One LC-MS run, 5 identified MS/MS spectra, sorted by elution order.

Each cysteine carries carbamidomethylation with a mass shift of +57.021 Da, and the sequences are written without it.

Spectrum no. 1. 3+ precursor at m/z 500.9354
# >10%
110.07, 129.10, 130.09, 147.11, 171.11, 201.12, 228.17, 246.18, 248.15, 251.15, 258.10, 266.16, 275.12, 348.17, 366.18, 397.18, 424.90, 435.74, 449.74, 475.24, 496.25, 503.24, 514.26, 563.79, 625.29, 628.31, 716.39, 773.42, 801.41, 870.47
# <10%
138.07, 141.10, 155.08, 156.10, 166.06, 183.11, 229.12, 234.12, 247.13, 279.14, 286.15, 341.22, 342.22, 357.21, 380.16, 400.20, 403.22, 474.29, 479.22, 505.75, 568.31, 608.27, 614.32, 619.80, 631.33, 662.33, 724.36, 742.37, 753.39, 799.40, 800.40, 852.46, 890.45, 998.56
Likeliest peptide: N(+0.98)IHHKPGGGQVEVK 99%
Mods: deamidation on N1 | Monoisotopic mass: 1499.7845 Da | Precursor mass error: -0.1 ppm | Intensity explained: 81% | Bonds covered: 10 of 13 | Order taken from the database: N1-I2, G8-Q10
Assigned peaks: y1-H2O 129.10, imm(H) 110.07, y2 246.18, a2 201.12, y9 870.47, y1 147.11, y1-NH3 130.09, b3 366.18, internal HK 266.16, internal HH 275.12, b3-H2O 348.17, y12+++ 424.90, b10++ 514.26, y8 773.42, y9++ 435.74, b4 503.24, internal PGGGQ 397.18, y2-H2O 228.17, internal IH 251.15, a4 475.24, b12++ 628.31, internal PGGGQV 496.25, y7 716.39, b11++ 563.79, b2 229.12, b5 631.33, internal HHK 403.22, y3-H2O 357.21, b10-NH3++ 505.75, y4 474.29, y11++ 568.31, y10 998.56, internal PG 155.08, y9-H2O 852.46, internal HH-CO 247.13, b12-NH3++ 619.80

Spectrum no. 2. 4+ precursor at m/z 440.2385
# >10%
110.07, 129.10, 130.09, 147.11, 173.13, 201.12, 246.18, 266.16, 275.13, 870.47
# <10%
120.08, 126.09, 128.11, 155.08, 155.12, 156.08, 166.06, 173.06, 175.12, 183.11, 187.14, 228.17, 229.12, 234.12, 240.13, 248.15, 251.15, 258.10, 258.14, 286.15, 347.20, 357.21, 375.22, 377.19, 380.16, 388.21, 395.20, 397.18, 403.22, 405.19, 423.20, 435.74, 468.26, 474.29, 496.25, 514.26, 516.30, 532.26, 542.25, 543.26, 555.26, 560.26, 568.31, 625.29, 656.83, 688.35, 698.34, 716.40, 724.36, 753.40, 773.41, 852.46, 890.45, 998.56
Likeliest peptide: SLGN(+0.98)IHHKPGGGQVEVK 98%
Mods: deamidation on N4 | Monoisotopic mass: 1756.9220 Da | Precursor mass error: +1.6 ppm | Intensity explained: 79% | Bonds covered: 11 of 16 | Order taken from the database: S1-L2, N4-H6, G11-Q13
Assigned peaks: a2 173.13, y1-H2O 129.10, y2 246.18, y9 870.47, imm(H) 110.07, y1 147.11, internal HH 275.13, internal HK 266.16, b2 201.12, y1-NH3 130.09, b3 258.14, internal IH 251.15, y8 773.41, internal GN(+0.98)IH 423.20, y2-H2O 228.17, y9++ 435.74, internal PGGGQ 397.18, internal HHK 403.22, y3-H2O 357.21, y10 998.56, internal PGGGQV 496.25, internal N(+0.98)I 229.12, y7 716.40, b2-H2O 183.11, internal GN(+0.98) 173.06, y9-H2O 852.46, internal IHH 388.21, internal IHHK 516.30, y4 474.29, y11++ 568.31, y3 375.22, b3-H2O 240.13, internal PG 155.08

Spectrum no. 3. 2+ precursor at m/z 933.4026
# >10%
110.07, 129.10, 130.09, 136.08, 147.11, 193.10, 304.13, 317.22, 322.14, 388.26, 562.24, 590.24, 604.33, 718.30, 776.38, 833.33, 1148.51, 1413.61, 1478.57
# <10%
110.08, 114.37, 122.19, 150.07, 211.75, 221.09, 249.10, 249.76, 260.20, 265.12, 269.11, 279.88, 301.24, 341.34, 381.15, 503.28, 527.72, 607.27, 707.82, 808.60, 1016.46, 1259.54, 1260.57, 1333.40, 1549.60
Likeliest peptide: GYTMHQDQEGDTDAGLK 99%
Mods: none | Monoisotopic mass: 1864.7898 Da | Precursor mass error: +0.5 ppm | Intensity explained: 89% | Bonds covered: 13 of 16 | Order taken from the database: G1-Y2, Q8-E9, G10-D11
Assigned peaks: y4 388.26, b3 322.14, imm(H) 110.07, y1 147.11, y6 604.33, y11 1148.51, b5 590.24, y13 1413.61, y1-H2O 129.10, y1-NH3 130.09, y8 776.38, b6 718.30, y3 317.22, imm(Y) 136.08, a2 193.10, a5 562.24, b7 833.33, b13 1478.57, b3-H2O 304.13, internal YT 265.12, y10-NH3 1016.46, internal MH 269.11, y2 260.20, internal HQD 381.15, b14 1549.60, y12-NH3 1259.54, b2 221.09, y5 503.28

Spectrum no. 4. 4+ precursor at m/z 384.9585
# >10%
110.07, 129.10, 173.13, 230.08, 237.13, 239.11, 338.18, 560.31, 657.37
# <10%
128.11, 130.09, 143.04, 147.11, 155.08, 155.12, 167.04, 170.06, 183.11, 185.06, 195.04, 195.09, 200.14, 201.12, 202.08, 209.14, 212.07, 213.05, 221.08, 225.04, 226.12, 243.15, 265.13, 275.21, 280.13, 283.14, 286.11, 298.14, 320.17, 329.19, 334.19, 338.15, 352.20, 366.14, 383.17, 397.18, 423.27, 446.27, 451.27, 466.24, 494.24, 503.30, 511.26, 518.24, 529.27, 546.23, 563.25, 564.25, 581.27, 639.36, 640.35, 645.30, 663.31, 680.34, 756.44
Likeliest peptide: SLDNITHVPGGGNKK 99%
Mods: none | Monoisotopic mass: 1535.8056 Da | Precursor mass error: -0.5 ppm | Intensity explained: 75% | Bonds covered: 8 of 14 | Order taken from the database: S1-L2, D3-H7, G12-N13
Assigned peaks: a2 173.13, y7 657.37, internal TH 239.11, internal DN 230.08, y1-H2O 129.10, y6 560.31, imm(H) 110.07, internal THV 338.18, internal HV 237.13, b2 201.12, internal PGGGNK 511.26, internal HV-CO 209.14, internal ITH 352.20, y1 147.11, y1-NH3 130.09, y8 756.44, y5 503.30, b2-H2O 183.11, y7++ 329.19, internal ITHV 451.27, internal PGGGN 383.17, b3-H2O 298.14, internal HVP 334.19, internal DN-CO 202.08, internal PG 155.08, internal GGGN 286.11, internal NITH 466.24, y2 275.21, internal NK 243.15, y4 446.27, internal THV-H2O 320.17

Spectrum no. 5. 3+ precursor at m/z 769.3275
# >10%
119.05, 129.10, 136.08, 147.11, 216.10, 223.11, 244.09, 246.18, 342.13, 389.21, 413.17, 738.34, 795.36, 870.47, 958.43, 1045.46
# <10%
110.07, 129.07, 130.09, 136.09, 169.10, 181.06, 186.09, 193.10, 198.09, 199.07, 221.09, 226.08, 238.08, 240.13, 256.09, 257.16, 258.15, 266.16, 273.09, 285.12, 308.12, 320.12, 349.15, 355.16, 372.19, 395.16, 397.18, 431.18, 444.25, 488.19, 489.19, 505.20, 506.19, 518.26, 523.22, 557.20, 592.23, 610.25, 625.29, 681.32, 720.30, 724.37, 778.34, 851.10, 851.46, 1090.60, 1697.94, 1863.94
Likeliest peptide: SSYGQSQSGYSQSYGGYENQK as its M+1 isotope 90%
Mods: none | Monoisotopic mass: 2303.9567 Da | Intensity explained: 62% | Bonds covered: 11 of 20 | Order taken from the database: S1-G4, Q7-Q12, N19-Q20
Assigned peaks: imm(Y) 136.08, y7 795.36, internal QS 216.10, y3 389.21, y1-H2O 129.10, internal EN 244.09, y9 1045.46, y1 147.11, y6 738.34, y8 958.43, y7-NH3 778.34, internal YG 221.09, y1-NH3 130.09, internal YGQ 349.15, y2-NH3 258.15, b3-H2O 320.12, internal QS-H2O 198.09, y4 518.26, y3-NH3 372.19, internal YG-CO 193.10, b5-H2O 505.20, internal GQ 186.09, b6 610.25, y5 681.32, b6-H2O 592.23, internal EN-H2O 226.08, internal SYG 308.12, b5-NH3 506.19, y2-H2O 257.16, b5 523.22, b4 395.16

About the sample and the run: The sample was sourced from Homo sapiens. Fragmentation type: HCD.